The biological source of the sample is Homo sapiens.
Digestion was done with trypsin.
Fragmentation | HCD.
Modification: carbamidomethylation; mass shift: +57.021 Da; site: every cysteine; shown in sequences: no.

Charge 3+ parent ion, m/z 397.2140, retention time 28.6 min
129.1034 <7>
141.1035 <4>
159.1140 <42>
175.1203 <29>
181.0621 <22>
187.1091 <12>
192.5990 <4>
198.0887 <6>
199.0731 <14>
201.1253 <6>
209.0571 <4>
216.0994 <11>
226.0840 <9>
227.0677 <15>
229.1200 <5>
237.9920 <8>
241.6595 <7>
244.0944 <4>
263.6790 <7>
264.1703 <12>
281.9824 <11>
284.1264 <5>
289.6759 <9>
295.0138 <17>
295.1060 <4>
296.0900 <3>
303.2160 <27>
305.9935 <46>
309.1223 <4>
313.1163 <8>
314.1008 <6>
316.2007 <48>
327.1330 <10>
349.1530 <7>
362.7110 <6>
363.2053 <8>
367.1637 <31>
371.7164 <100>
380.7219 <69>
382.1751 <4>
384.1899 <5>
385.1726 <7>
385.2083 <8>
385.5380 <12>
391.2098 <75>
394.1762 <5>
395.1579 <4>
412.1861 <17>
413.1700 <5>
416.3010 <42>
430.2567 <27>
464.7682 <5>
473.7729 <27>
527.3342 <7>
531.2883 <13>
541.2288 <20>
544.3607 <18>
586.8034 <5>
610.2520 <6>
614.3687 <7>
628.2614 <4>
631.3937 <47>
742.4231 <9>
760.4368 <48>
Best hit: QDSVESQLKR (0.99)
Chemical formula: C48H84N16O19
Calculated mass: 1188.6099 Da
Mass error: +8.6 ppm
Bonds covered: 9 of 9
Protein's organism: Homo sapiens
Observed mass: 1188.620 Da
Order taken from the database: none
Ions assigned:
129.1034 <7> = unassigned
141.1035 <4> = unassigned
159.1140 <42> = internal SV-CO
175.1203 <29> = y(1)
181.0621 <22> = unassigned
187.1091 <12> = internal SV
192.5990 <4> = unassigned
198.0887 <6> = unassigned
199.0731 <14> = unassigned
201.1253 <6> = internal VE-CO
209.0571 <4> = unassigned
216.0994 <11> = a(2)
226.0840 <9> = b(2)-H2O
227.0677 <15> = b(2)-NH3
229.1200 <5> = internal VE
237.9920 <8> = unassigned
241.6595 <7> = unassigned
244.0944 <4> = b(2)
263.6790 <7> = unassigned
264.1703 <12> = y(4)-NH3++
281.9824 <11> = unassigned
284.1264 <5> = unassigned
289.6759 <9> = unassigned
295.0138 <17> = unassigned
295.1060 <4> = unassigned
296.0900 <3> = unassigned
303.2160 <27> = y(2)
305.9935 <46> = unassigned
309.1223 <4> = unassigned
313.1163 <8> = b(3)-H2O
314.1008 <6> = b(3)-NH3
316.2007 <48> = y(5)++
327.1330 <10> = unassigned
349.1530 <7> = unassigned
362.7110 <6> = unassigned
363.2053 <8> = unassigned
367.1637 <31> = unassigned
371.7164 <100> = y(6)-H2O++
380.7219 <69> = y(6)++
382.1751 <4> = unassigned
384.1899 <5> = unassigned
385.1726 <7> = unassigned
385.2083 <8> = unassigned
385.5380 <12> = unassigned
391.2098 <75> = p-H2O+++
394.1762 <5> = unassigned
395.1579 <4> = unassigned
412.1861 <17> = b(4)-H2O
413.1700 <5> = b(4)-NH3
416.3010 <42> = y(3)
430.2567 <27> = y(7)++
464.7682 <5> = y(8)-H2O++
473.7729 <27> = y(8)++
527.3342 <7> = y(4)-NH3
531.2883 <13> = y(9)++
541.2288 <20> = b(5)-H2O
544.3607 <18> = y(4)
586.8034 <5> = unassigned
610.2520 <6> = unassigned
614.3687 <7> = y(5)-NH3
628.2614 <4> = b(6)-H2O
631.3937 <47> = y(5)
742.4231 <9> = y(6)-H2O
760.4368 <48> = y(6)